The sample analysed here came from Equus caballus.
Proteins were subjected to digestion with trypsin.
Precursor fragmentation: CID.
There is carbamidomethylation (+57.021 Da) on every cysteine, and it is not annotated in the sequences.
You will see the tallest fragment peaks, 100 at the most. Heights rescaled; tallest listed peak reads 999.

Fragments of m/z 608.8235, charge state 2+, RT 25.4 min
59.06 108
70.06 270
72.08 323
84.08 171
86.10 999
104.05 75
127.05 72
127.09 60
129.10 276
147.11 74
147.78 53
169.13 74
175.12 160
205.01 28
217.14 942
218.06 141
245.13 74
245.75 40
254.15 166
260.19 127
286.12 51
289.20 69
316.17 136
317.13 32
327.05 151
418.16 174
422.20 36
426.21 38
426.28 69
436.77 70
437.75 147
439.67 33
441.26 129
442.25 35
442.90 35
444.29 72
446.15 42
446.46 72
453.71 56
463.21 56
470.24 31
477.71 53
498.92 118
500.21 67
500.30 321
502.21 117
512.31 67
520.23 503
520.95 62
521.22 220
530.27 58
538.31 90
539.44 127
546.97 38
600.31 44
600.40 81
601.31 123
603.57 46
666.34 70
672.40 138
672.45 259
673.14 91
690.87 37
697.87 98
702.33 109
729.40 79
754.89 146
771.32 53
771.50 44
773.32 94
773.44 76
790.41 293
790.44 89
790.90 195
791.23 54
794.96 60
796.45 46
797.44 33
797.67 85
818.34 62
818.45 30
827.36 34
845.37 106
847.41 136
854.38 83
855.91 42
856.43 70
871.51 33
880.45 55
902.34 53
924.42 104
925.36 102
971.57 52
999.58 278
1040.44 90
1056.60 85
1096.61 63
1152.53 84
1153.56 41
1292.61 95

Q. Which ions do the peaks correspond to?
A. [(147.11, "y1"), (260.19, "y2"), (771.50, "y7"), (999.58, "y9"), (500.30, "y9²⁺"), (1056.60, "y10"), (218.06, "b2"), (446.15, "b4"), (773.32, "b7"), (129.10, "y1-H2O"), (600.31, "parent-NH3²⁺"), (286.12, "internal GPM"), (70.06, "imm. P"), (72.08, "imm. V"), (86.10, "imm. L/I"), (104.05, "imm. M")]

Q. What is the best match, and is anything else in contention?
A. CGPMVLDALIK
Chance of being right: 99%
Lower-ranked matches: none in contention

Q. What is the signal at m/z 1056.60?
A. That's y10 at m/z 1056.60, in other words the last 10 residues (GPMVLDALIK), charge 1+.

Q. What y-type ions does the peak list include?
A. y1, y2, y7, y9 and y10.

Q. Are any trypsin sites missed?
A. No.